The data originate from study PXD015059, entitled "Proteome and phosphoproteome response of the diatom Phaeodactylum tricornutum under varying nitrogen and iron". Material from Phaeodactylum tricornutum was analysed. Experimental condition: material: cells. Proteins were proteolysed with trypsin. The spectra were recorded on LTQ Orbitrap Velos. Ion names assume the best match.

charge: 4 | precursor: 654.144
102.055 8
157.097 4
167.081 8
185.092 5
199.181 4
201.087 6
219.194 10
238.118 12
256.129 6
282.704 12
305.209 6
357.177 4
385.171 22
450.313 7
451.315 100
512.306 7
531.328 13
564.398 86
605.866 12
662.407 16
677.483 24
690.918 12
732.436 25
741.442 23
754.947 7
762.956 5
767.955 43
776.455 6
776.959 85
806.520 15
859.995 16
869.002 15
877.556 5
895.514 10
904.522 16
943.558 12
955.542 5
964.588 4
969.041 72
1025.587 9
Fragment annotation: 451.32 y1, 564.40 y2, 282.70 y2++, 677.48 y3, 877.56 y5, 964.59 y6, 531.33 y7++, 943.56 b6, 605.87 b9++, 662.41 b10++, 690.92 b11++, 741.44 b12++, 776.96 b13++, 869.00 b15++, 904.52 b16++, 969.04 b17++, 1025.59 b18++, 732.44 b12-H2O++, 767.96 b13-H2O++, 860.00 b15-H2O++, 895.51 b16-H2O++, 157.10 internal PS-CO, 167.08 internal PS-H2O, 185.09 internal PS, 201.09 internal AE, 238.12 internal APS-H2O, 256.13 internal APS, 357.18 internal TAPS, 385.17 internal PSAE, 102.06 Imm-E
Best candidate: [iTRAQ8plex]-FAGLIHPGLIGTAPSAELLK[iTRAQ8plex] (99%)
Backbone bonds with an ion: 12 of 19; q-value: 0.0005; Protein match: Formidase (PHATRDRAFT_54476, B7FYS6); Species: Phaeodactylum tricornutum; Measured neutral mass: 2612.547 Da; Order taken from the database: F1-H6, P7-L9